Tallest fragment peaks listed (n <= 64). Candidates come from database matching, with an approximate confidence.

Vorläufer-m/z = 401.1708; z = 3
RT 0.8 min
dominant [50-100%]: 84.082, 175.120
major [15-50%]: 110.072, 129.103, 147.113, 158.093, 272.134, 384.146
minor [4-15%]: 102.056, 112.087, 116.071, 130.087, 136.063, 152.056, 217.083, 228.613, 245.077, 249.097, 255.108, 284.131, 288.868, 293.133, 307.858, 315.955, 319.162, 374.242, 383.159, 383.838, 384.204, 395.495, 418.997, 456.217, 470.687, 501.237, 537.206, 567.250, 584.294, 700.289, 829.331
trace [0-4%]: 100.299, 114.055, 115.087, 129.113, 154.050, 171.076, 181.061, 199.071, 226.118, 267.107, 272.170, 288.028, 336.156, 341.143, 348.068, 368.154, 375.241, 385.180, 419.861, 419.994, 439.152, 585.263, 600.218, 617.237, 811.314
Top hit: KDEEDEHGDK
Certainty: confident
Also possible: none close
Chemical formula: C47H72N14O23
Theoretical neutral mass: 1200.4895 Da
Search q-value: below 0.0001
Protein match: Probable ATP-dependent RNA helicase DDX23 (DDX23, Q9BUQ8)
Position in protein: 126-135
Species: Homo sapiens
Observed mass: 1200.491 Da
Residues the ladder does not order: D2-E3
Annotated peaks: {"Imm-K-NH3": 84.08, "Imm-E": 102.06, "Imm-H": 110.07, "b2-NH3^2": 114.06, "y1-H2O": 129.10, "y1-NH3": 130.09, "y1": 147.11, "b2-H2O": 226.12, "y4^2": 228.61, "y5-H2O^2": 284.13, "y5^2": 293.13, "y3": 319.16, "prec-NH3^3": 395.50, "y4": 456.22, "b8^2": 470.69, "y9^2": 537.21, "y5-H2O": 567.25, "y5": 585.26, "b5-NH3": 600.22, "b5": 617.24, "y6": 700.29, "y7-H2O": 811.31, "y7": 829.33}

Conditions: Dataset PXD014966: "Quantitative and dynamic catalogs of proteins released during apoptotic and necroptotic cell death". Sample organism: Homo sapiens. Experimental condition: time: 3 h; method: label-free. For digestion, trypsin was used. These are HCD spectra.